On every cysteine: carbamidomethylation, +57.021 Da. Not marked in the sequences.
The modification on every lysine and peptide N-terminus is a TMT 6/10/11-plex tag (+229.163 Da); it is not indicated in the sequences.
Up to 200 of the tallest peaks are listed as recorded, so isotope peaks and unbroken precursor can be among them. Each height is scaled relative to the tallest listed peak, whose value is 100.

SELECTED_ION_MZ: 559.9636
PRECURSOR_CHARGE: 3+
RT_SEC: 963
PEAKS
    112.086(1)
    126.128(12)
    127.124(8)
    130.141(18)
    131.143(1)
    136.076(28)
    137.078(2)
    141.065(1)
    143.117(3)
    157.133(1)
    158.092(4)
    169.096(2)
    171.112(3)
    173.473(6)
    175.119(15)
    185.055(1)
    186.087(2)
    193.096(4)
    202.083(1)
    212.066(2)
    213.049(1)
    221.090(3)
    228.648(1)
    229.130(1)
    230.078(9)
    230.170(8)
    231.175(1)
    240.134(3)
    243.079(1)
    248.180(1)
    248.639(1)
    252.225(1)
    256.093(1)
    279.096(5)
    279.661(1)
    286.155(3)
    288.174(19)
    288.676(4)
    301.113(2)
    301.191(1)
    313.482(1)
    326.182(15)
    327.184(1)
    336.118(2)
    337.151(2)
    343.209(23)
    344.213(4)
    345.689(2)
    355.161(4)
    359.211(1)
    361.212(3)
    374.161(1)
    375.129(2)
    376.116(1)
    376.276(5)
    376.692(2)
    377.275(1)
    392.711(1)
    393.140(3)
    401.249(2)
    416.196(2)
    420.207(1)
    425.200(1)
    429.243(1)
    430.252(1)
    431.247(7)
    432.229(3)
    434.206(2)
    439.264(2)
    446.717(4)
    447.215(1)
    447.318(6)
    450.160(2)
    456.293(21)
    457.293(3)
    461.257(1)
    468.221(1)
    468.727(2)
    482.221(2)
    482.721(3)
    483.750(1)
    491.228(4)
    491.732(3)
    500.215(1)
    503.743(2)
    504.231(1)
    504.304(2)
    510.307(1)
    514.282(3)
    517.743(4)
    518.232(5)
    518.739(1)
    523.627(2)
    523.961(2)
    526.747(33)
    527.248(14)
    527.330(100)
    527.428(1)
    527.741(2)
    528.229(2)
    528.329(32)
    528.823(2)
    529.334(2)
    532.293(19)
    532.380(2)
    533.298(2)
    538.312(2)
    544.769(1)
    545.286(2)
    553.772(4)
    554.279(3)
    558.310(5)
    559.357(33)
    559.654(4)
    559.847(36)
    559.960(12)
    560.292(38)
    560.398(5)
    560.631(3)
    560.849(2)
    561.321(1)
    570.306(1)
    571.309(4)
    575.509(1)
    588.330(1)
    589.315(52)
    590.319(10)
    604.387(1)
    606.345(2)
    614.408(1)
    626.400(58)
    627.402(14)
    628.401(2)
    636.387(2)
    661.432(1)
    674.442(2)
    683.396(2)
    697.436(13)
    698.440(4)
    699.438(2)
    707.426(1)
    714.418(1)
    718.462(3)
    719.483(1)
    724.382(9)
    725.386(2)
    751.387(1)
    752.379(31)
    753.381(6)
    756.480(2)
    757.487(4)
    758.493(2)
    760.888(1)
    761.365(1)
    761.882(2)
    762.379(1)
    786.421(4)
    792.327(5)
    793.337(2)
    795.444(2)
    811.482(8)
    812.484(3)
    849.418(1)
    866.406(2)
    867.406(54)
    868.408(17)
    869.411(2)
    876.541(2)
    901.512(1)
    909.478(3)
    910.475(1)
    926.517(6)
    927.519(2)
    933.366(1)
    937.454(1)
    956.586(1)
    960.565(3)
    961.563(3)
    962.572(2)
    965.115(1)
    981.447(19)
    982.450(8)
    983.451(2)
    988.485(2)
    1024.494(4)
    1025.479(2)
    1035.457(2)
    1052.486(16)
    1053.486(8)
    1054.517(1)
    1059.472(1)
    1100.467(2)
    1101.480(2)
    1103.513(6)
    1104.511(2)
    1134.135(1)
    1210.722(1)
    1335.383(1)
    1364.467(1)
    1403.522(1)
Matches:
1. GGSTGYDNAVALPAR (prob. 0.99)
Mods: only the fixed ones
Molecular formula: C69[13C]4H117N20[15N]O24
Matched intensity: 61%
Bond coverage: 11 of 14
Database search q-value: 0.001
Observed mass: 1676.869 Da
Stretches of unproven order: G1-S3, P13-A14
Assigned peaks:
mz,ion
175.119,y1
343.209,y3
456.293,y4
228.648,y4 2+
527.330,y5
626.400,y6
697.436,y7
811.482,y8
545.286,y10 2+
431.247,b3
532.293,b4
589.315,b5
752.379,b6
867.406,b7
981.447,b8
1052.486,b9
158.092,y1-NH3
229.130,y2-NH3
326.182,y3-NH3
439.264,y4-NH3
510.307,y5-NH3
909.478,y9-NH3
514.282,b4-H2O
571.309,b5-H2O
1035.457,b9-NH3
561.321,a5
724.382,a6
1024.494,a9
559.960,precursor 3+
143.117,AV-CO internal
169.096,PA internal
171.112,AV internal
186.087,NA internal
193.096,GY-CO internal
202.083,DN-CO internal
221.090,GY internal
230.078,DN internal
279.096,YD internal
301.113,DNA internal
336.118,GYD internal
393.140,YDN internal
450.160,GYDN internal
112.086,Imm-R-NH3
136.076,Imm-Y
230.170,intact tag
126.128,reporter ion
127.124,reporter ion
130.141,reporter ion
131.143,reporter ion
137.078,Imm-Y iso1
231.175,intact tag iso1
327.184,y3-NH3 iso1
344.213,y3 iso1
457.293,y4 iso1
533.298,b4 iso1
590.319,b5 iso1
627.402,y6 iso1
628.401,y6 iso2
698.440,y7 iso1
699.438,y7 iso2
725.386,a6 iso1
753.381,b6 iso1
812.484,y8 iso1
868.408,b7 iso1
869.411,b7 iso2
910.475,y9-NH3 iso1
982.450,b8 iso1
983.451,b8 iso2
1053.486,b9 iso1

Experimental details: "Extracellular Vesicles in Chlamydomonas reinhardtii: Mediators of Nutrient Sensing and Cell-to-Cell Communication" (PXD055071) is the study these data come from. The sample derives from Chlamydomonas reinhardtii. Conditions of this sample: material: extracellular vesicles from culture medium. Peptides were generated by digestion with trypsin. These are HCD spectra acquired on Orbitrap Fusion.